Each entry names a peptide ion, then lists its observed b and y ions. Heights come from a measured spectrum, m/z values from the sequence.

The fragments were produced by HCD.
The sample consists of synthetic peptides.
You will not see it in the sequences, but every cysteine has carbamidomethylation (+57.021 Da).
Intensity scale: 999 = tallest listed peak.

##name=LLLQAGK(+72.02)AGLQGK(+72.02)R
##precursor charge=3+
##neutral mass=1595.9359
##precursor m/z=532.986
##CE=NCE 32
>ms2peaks
  175.119 = 999 = y1
  227.175 = 229 = b2
  280.661 = 42 = y4²⁺
  340.259 = 9 = b3
  375.235 = 762 = y2
  432.257 = 406 = y3
  468.318 = 80 = b4
  529.801 = 47 = y9²⁺
  539.355 = 56 = b5
  560.315 = 492 = y4
  596.377 = 23 = b6
  673.399 = 84 = y5
  685.891 = 19 = y12²⁺
  730.421 = 273 = y6
  796.493 = 55 = b7
  801.458 = 224 = y7
  867.530 = 15 = b8
  1037.635 = 16 = b10
  1058.595 = 62 = y9
  1129.632 = 37 = y10

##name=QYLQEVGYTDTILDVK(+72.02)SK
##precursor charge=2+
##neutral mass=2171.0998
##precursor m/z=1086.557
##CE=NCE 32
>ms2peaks
  147.113 = 208 = y1
  234.145 = 250 = y2
  292.129 = 544 = b2
  405.213 = 648 = b3
  434.261 = 535 = y3
  533.272 = 136 = b4
  533.329 = 330 = y4
  648.356 = 499 = y5
  662.314 = 211 = b5
  761.383 = 210 = b6
  761.440 = 417 = y6
  818.404 = 40 = b7
  874.524 = 191 = y7
  884.454 = 17 = y15²⁺
  975.572 = 254 = y8
  981.468 = 46 = b8
  1013.504 = 72 = b17²⁺
  1090.599 = 121 = y9
  1191.647 = 401 = y10
  1298.590 = 22 = b11
  1354.710 = 140 = y11
  1411.731 = 999 = y12
  1510.800 = 296 = y13
  1639.843 = 171 = y14
  1767.901 = 63 = y15
  1880.985 = 138 = y16

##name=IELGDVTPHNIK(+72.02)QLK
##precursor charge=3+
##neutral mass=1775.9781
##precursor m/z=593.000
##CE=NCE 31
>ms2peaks
  147.113 = 266 = y1
  243.134 = 999 = b2
  260.197 = 181 = y2
  294.689 = 31 = y4²⁺
  356.218 = 70 = b3
  388.255 = 57 = y3
  413.239 = 15 = b4
  476.782 = 336 = y7²⁺
  525.309 = 329 = y8²⁺
  575.833 = 229 = y9²⁺
  588.372 = 129 = y4
  625.367 = 161 = y10²⁺
  627.335 = 16 = b6
  682.880 = 60 = y11²⁺
  701.456 = 105 = y5
  711.391 = 376 = y12²⁺
  767.933 = 481 = y13²⁺
  815.499 = 142 = y6
  825.435 = 76 = b8
  832.454 = 146 = y14²⁺
  952.557 = 96 = y7
  1049.610 = 592 = y8
  1150.658 = 70 = y9
  1364.753 = 18 = y11

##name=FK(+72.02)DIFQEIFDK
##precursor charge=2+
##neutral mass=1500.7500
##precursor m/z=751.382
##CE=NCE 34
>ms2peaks
  147.113 = 452 = y1
  262.140 = 303 = y2
  348.192 = 505 = b2
  409.208 = 568 = y3
  463.219 = 918 = b3
  522.292 = 338 = y4
  576.303 = 129 = b4
  651.335 = 213 = y5
  723.371 = 42 = b5
  779.393 = 145 = y6
  926.462 = 611 = y7
  1039.546 = 282 = y8
  1154.573 = 999 = y9
  1354.689 = 119 = y10

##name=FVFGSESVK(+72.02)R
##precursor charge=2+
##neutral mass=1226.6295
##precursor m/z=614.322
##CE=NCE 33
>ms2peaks
  175.119 = 140 = y1
  247.144 = 222 = b2
  375.235 = 38 = y2
  474.303 = 37 = y3
  491.254 = 16 = y8²⁺
  561.336 = 180 = y4
  690.378 = 92 = y5
  777.410 = 192 = y6
  834.432 = 518 = y7
  981.500 = 999 = y8
  1053.525 = 51 = b9
  1080.568 = 50 = y9

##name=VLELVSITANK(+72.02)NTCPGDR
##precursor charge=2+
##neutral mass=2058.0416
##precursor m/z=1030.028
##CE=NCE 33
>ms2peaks
  175.119 = 290 = y1
  213.160 = 643 = b2
  290.146 = 32 = y2
  342.202 = 999 = b3
  347.167 = 34 = y3
  444.220 = 794 = y4
  455.286 = 510 = b4
  554.355 = 133 = b5
  641.387 = 49 = b6
  855.519 = 13 = b8
  1240.715 = 39 = b11

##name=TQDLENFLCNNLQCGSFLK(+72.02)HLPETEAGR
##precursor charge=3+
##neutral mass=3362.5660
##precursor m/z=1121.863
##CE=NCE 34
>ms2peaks
  175.119 = 92 = y1
  216.614 = 17 = y4²⁺
  230.114 = 188 = b2
  232.140 = 65 = y2
  303.178 = 108 = y3
  345.140 = 334 = b3
  432.220 = 47 = y4
  458.225 = 48 = b4
  533.268 = 86 = y5
  587.267 = 27 = b5
  662.310 = 26 = y6
  759.363 = 999 = y7
  848.378 = 43 = b7
  872.447 = 259 = y8
  1009.506 = 342 = y9
  1065.026 = 19 = y18²⁺
  1209.622 = 143 = y10
  1322.706 = 47 = y11
  1389.160 = 24 = y23²⁺
  1469.775 = 50 = y12
  1556.807 = 32 = y13
  1613.828 = 84 = y14

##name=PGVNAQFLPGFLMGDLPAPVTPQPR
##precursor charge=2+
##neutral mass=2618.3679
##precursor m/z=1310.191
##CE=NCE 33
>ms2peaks
  155.081 = 187 = b2
  175.119 = 440 = y1
  368.193 = 406 = b4
  439.230 = 308 = b5
  714.357 = 339 = b7
  1075.626 = 724 = y10
  1792.941 = 999 = y17

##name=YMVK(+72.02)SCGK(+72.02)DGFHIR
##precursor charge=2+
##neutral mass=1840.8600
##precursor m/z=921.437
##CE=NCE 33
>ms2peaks
  175.119 = 337 = y1
  288.203 = 214 = y2
  295.111 = 999 = b2
  394.180 = 116 = b3
  425.262 = 273 = y3
  572.330 = 70 = y4
  594.296 = 81 = b4
  629.352 = 880 = y5
  681.328 = 49 = b5
  744.379 = 311 = y6
  944.495 = 163 = y7
  1001.516 = 510 = y8

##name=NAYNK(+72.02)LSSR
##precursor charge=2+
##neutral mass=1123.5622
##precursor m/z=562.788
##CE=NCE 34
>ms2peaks
  175.119 = 95 = y1
  186.087 = 302 = b2
  262.151 = 98 = y2
  331.695 = 23 = y5²⁺
  332.158 = 19 = b5²⁺
  349.151 = 182 = b3
  349.183 = 361 = y3
  388.717 = 26 = y6²⁺
  462.267 = 432 = y4
  463.194 = 25 = b4
  470.248 = 38 = y7²⁺
  662.383 = 346 = y5
  663.310 = 31 = b5
  776.426 = 961 = y6
  939.489 = 999 = y7
  950.458 = 39 = b8
  1010.527 = 67 = y8

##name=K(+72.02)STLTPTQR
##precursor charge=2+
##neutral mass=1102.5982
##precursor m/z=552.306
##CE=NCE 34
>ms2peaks
  175.119 = 225 = y1
  288.155 = 856 = b2
  302.171 = 14 = b5²⁺
  303.178 = 15 = y2
  389.203 = 360 = b3
  404.225 = 31 = y3
  501.278 = 854 = y4
  502.287 = 182 = b4
  602.326 = 617 = y5
  603.335 = 172 = b5
  715.410 = 462 = y6
  816.457 = 999 = y7
  903.489 = 809 = y8

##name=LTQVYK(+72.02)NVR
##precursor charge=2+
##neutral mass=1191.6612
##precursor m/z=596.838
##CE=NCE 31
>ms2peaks
  175.119 = 867 = y1
  215.139 = 274 = b2
  274.187 = 69 = y2
  343.198 = 321 = b3
  376.208 = 278 = y5²⁺
  388.230 = 165 = y3
  403.226 = 4 = b6²⁺
  425.743 = 30 = y6²⁺
  442.266 = 32 = b4
  460.248 = 11 = b7²⁺
  588.346 = 453 = y4
  751.410 = 999 = y5
  850.478 = 634 = y6
  919.488 = 12 = b7
  978.537 = 456 = y7
  1079.584 = 140 = y8

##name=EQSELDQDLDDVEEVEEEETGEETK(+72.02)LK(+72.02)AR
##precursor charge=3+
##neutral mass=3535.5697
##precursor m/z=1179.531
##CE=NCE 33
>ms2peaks
  175.119 = 346 = y1
  246.156 = 618 = y2
  258.108 = 233 = b2
  446.272 = 687 = y3
  474.183 = 96 = b4
  559.356 = 600 = y4
  587.267 = 98 = b5
  759.472 = 278 = y5
  830.353 = 71 = b7
  860.520 = 495 = y6
  945.380 = 124 = b8
  989.563 = 459 = y7
  1058.464 = 66 = b9
  1118.605 = 297 = y8
  1175.627 = 999 = y9
  1276.674 = 632 = y10
  1288.518 = 81 = b11
  1405.717 = 321 = y11
  1534.760 = 177 = y12
  1663.802 = 124 = y13
  1792.845 = 130 = y14